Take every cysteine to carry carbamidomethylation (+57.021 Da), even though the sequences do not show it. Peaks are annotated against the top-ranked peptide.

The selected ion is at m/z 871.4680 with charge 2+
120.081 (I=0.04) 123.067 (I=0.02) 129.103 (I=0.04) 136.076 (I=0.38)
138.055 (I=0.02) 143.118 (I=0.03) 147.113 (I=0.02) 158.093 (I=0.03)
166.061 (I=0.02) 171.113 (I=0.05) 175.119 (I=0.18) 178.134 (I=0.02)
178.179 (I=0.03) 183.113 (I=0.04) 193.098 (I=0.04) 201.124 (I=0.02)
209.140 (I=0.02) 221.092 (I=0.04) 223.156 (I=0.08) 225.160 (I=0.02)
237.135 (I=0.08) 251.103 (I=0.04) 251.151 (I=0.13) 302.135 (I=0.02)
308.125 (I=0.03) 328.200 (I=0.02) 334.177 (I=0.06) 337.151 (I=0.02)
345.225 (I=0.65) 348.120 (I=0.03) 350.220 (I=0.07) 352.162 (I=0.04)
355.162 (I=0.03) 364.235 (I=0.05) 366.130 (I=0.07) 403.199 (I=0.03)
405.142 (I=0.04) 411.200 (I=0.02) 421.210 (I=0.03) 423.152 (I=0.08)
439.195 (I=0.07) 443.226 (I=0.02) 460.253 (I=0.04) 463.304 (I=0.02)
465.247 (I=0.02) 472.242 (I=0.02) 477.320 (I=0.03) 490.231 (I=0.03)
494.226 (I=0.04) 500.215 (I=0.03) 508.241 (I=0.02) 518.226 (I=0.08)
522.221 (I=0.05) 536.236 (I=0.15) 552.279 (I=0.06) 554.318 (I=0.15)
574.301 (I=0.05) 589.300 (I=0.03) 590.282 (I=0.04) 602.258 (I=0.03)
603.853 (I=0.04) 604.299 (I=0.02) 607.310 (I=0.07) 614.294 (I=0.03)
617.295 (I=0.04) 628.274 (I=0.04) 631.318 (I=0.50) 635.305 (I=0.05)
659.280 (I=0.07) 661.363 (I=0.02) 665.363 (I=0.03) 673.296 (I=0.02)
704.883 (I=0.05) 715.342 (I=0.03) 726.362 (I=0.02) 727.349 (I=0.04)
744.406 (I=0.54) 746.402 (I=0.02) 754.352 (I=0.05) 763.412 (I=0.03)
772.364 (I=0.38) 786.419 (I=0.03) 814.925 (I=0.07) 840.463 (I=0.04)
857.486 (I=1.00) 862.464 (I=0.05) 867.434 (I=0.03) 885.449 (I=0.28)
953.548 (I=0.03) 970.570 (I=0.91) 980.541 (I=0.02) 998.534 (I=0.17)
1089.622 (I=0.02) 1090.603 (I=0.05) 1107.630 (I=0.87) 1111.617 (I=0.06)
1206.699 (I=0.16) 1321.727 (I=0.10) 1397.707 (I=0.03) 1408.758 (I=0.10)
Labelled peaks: 857.486 = y8, 970.570 = y9, 1107.630 = y10, 345.225 = y3, 744.406 = y7, 631.318 = y6, 136.076 = imm. Y, 772.364 = b7, 885.449 = b8, 175.119 = y1, 998.534 = b9, 1206.699 = y11, 554.318 = y10^2+, 536.236 = b5, 251.151 = int. HL, 1408.758 = y13, 1321.727 = y12, 237.135 = int. VH, 518.226 = b5-H2O, 423.152 = int. GYSD, 223.156 = int. HL-CO, 607.310 = a6, 814.925 = y15^2+, 366.130 = int. YSD, 439.195 = int. SDVH, 350.220 = int. VHL, 334.177 = b3, 1111.617 = b10, 635.305 = b6, 862.464 = precursor-H2O^2+, 1090.603 = y10-NH3, 364.235 = int. HLL, 574.301 = y5, 704.883 = y13^2+, 754.352 = b7-H2O, 171.113 = b2, 193.098 = int. GY-CO, 840.463 = y8-NH3, 617.295 = b6-H2O, 251.103 = int. YS, 460.253 = y4, 352.162 = int. DVH, 221.092 = int. GY, 603.853 = y11^2+, 158.093 = y1-NH3, 786.419 = y14^2+, 953.548 = y9-NH3, 348.120 = int. YSD-H2O, 308.125 = int. GYS, 1397.707 = b13, 614.294 = y6-NH3, 477.320 = int. HLLL, 867.434 = b8-H2O, 421.210 = b4, 403.199 = b4-H2O, 143.118 = a2, 463.304 = int. VHLL, 508.241 = a5, 465.247 = int. DVHL, 328.200 = y3-NH3, 209.140 = int. VH-CO, 661.363 = y12^2+, 302.135 = int. SDV, 1089.622 = y10-H2O, 443.226 = b8^2+
Putative peptide: LGYSDVHLLLGNDGLR
Assignment confidence: 99%
Modified residues: none
Elemental formula: C77H124N22O24
Monoisotopic mass: 1740.9159 Da
Share of listed intensity explained: 89%
Bonds covered: 14 of 15
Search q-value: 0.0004
Observed mass: 1740.921 Da
Order not fixed by the main ion series: G14-L15

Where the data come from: The sample was digested using trypsin. Mass spectrometer Orbitrap Fusion Lumos, fragmentation HCD.